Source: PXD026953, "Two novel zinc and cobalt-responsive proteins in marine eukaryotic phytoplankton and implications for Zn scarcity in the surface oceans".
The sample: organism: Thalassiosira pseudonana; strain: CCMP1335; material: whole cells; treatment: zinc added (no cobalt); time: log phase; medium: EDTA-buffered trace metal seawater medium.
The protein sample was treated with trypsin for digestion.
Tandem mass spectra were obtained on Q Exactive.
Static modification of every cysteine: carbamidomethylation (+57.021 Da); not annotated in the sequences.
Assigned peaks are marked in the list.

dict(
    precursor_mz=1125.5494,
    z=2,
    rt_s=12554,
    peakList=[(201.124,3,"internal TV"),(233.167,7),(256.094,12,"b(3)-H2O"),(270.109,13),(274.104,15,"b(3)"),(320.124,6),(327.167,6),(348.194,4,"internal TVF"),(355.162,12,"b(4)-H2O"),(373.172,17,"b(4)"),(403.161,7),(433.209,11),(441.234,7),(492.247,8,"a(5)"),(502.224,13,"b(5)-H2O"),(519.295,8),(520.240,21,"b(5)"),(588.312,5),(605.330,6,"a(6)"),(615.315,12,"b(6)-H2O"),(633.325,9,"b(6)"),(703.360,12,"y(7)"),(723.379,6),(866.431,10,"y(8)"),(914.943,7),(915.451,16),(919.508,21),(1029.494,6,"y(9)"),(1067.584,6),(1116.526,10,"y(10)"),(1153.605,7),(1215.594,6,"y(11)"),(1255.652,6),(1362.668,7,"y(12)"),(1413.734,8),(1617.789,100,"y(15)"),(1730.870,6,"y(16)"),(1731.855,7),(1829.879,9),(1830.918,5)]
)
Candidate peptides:
- GDTVFIPSAFVSYYGAALDEK (very high)
Elemental formula: C105H152N22O33 | Theoretical neutral mass: 2249.0892 Da | Error: -2.2 ppm | Matched intensity: 63% | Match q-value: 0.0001 | From protein: GS catalytic domain-containing protein (GLNN, B8CGK1) | Location: 74-94 | Measured neutral mass: 2249.084 Da | Residues whose order the peaks leave open: G1-T3, P7-A9, G15-K21
Probably mixed in: EGSFPGDFSATSFPVGFGPFAK, charge 2, m/z 1125.03; its peaks: y(5) 519.295; y(9) 919.508; y(11) 1153.605; y(17) 1731.855